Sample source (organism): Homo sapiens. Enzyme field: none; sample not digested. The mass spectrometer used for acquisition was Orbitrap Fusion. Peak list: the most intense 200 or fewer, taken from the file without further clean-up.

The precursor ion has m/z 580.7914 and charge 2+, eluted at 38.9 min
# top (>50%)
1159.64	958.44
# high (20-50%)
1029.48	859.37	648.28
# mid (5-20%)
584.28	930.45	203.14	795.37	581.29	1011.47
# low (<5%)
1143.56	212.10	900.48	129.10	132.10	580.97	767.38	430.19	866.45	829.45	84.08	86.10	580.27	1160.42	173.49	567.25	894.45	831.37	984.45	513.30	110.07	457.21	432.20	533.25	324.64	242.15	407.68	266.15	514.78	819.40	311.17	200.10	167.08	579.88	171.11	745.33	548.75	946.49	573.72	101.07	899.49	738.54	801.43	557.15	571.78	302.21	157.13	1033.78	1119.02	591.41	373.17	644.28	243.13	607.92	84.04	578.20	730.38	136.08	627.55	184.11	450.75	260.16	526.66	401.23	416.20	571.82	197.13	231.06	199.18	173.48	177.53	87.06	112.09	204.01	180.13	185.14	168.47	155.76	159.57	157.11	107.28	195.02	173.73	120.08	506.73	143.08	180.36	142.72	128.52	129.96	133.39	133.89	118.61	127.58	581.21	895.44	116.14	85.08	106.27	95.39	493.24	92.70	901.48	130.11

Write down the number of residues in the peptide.
The peptide has 10 residues.

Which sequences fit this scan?
RQM(+15.99)TDPNVAL
How sure: 99%
Next best: none

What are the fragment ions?
84.04 -> immonium Q-NH3, 86.10 -> immonium L/I, 87.06 -> immonium N, 101.07 -> immonium Q, 112.09 -> immonium R-NH3, 132.10 -> y1, 171.11 -> int(VA), 184.11 -> int(PN-CO), 203.14 -> y2, 212.10 -> int(PN), 302.21 -> y3, 311.17 -> int(PNV), 324.64 -> b5 2+, 373.17 -> b6 2+, 430.19 -> b7 2+, 432.20 -> b3, 506.73 -> b9-NH3 2+, 513.30 -> y5, 533.25 -> b4, 571.78 -> precursor-H2O 2+, 584.28 -> b5-CH4SO, 648.28 -> b5, 745.33 -> b6, 795.37 -> b7-CH4SO, 831.37 -> a7, 859.37 -> b7, 894.45 -> b8-CH4SO, 895.44 -> b8-CH4SO M+1, 930.45 -> a8, 958.44 -> b8, 1011.47 -> b9-H2O, 1029.48 -> b9